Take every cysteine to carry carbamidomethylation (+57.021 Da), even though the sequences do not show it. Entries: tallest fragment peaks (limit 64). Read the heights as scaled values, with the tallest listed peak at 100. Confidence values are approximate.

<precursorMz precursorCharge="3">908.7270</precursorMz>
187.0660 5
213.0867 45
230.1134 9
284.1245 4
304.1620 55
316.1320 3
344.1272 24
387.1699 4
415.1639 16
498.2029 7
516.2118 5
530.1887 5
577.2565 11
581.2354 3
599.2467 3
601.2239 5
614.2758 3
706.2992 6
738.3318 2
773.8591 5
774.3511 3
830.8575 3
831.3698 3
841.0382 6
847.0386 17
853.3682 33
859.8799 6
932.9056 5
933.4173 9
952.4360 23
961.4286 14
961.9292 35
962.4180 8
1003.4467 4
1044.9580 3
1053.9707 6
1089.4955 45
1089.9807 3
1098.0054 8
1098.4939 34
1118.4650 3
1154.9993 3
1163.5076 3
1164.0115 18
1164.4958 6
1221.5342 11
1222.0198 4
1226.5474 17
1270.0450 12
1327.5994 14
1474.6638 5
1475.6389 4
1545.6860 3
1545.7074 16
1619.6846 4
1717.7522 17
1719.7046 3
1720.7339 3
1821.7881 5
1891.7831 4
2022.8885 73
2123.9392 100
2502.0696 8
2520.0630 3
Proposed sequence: GEPDMATTGFGDAFTHHVFETGDER
How sure: 0.99
Molecular formula: C117H166N32O42S
Theoretical neutral mass: 2723.1558 Da
Error: +1.2 ppm
Matched intensity: 69%
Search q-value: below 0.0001
Measured neutral mass: 2723.159 Da
Order not fixed by the main ion series: G1-P3, T21-D23, E24-R25
Marked peaks:
304.1620: y2
577.2565: y5
706.2992: y6
853.3682: y7
952.4360: y8
1089.4955: y9
1226.5474: y10
1327.5994: y11
1474.6638: y12
1545.7074: y13
830.8575: y14++
1717.7522: y15
932.9056: y16++
961.4286: y17++
2022.8885: y18
2123.9392: y19
1098.0054: y20++
1163.5076: y21++
284.1245: b3
530.1887: b5
601.2239: b6
1003.4467: y18-NH3++
1053.9707: y19-NH3++
1154.9993: y21-NH3++
2520.0630: y23-H2O
213.0867: internal-PD
344.1272: internal-PDM
415.1639: internal-PDMA
516.2118: internal-PDMAT

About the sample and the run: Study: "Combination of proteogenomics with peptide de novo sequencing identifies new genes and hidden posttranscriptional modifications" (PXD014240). The sample comes from Sordaria macrospora. Recorded for this sample: strain: R19027 (wild type); genotype: wild type; genome: PRJNA391581; material: mycelium; time: 7 days; medium: BMM liquid medium; method: trypsin digestion, pH 8. Protease used: trypsin.